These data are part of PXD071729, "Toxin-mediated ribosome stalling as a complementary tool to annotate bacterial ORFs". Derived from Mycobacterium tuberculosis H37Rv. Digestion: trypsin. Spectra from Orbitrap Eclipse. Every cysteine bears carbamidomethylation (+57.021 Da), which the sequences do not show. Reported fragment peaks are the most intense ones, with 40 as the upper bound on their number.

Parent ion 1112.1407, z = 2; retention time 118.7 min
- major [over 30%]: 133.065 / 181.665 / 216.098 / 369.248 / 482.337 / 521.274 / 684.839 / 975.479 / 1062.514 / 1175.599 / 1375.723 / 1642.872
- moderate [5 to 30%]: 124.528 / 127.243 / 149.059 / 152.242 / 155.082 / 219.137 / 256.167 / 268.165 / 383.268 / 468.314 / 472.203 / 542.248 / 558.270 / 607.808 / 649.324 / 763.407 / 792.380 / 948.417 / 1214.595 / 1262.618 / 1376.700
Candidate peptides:
1. LLGVVVPGLPVQELDFTAISR (uncertain)
Annotated peaks:
1375.72	y12
1642.87	y15
482.34	b5
383.27	b4
792.38	y7-NH3